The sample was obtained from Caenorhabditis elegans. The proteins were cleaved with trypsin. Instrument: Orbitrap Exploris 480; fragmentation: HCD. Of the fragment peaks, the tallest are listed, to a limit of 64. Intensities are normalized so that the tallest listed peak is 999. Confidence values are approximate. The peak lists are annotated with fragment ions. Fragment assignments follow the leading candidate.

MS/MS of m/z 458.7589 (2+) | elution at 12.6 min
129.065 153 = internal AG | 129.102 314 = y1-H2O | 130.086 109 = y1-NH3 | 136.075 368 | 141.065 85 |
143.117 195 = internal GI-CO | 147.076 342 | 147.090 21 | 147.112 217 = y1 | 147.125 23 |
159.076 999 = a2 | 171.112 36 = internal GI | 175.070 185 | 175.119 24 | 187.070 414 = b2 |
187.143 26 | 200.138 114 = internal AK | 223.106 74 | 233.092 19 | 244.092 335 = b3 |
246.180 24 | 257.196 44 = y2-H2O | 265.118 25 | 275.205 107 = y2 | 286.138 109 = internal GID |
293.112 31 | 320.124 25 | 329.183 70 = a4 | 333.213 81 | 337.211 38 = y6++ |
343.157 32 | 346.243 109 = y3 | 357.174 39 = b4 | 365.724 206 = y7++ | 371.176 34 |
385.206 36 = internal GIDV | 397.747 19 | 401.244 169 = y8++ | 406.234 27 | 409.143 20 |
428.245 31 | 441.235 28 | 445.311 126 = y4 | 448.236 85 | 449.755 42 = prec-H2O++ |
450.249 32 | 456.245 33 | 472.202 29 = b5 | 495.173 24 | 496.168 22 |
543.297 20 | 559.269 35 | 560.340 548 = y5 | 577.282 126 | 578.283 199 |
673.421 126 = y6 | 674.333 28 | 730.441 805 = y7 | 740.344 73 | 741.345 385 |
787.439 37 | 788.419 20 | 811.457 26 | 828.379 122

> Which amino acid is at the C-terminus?
Lysine, K.

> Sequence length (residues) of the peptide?
The peptide has 9 residues.

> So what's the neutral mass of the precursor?
Neutral mass: 915.503 Da; formula: (m/z − 1.00728) × 2.

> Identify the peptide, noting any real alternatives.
{"DAGIDVAKK": "99%"}

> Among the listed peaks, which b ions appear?
b2, b3, b4 and b5.

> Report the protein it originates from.
Proteasome component Ecm29 N-terminal domain-containing protein (ecps-1, Q18983), residues 1540 to 1548; it is shared, with other genes numbering 1.

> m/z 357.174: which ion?
The ion at m/z 357.174 is b4, corresponding to the first 4 residues (DAGI), charge 1+.

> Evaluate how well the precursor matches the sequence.
Taking 458.7585 as the calculated m/z, the error equals +0.8 ppm.